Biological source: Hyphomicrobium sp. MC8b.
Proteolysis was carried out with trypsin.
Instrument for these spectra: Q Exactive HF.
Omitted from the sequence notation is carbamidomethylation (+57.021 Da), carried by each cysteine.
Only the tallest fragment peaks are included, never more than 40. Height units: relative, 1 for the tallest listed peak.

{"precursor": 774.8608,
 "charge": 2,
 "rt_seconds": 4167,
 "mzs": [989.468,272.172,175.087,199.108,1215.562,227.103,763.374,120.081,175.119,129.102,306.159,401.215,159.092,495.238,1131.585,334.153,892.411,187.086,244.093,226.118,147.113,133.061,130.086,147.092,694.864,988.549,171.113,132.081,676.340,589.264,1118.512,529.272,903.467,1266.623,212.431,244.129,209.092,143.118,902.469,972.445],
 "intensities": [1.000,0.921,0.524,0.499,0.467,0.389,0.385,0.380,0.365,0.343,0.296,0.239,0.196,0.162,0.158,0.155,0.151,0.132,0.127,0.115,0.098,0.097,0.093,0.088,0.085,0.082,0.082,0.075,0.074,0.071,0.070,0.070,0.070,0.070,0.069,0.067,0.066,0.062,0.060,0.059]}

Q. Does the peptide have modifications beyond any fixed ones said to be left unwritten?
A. None.

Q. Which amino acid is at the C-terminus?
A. Arginine, R.

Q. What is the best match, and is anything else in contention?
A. FWPEPESFQPER
P(correct): 0.99
Other possibilities: -

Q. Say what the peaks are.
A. 120.081 F immonium; 159.092 W immonium; 175.119 y1; 199.108 internal-PE-28; 209.092 internal-PE-18; 226.118 internal-QP; 227.103 internal-PE; 306.159 a2; 334.153 b2; 401.215 y3; 495.238 y8^2+; 529.272 y4; 589.264 internal-PESFQ; 676.340 y5; 763.374 y6; 892.411 y7; 972.445 y8-17; 989.468 y8; 1118.512 y9; 1215.562 y10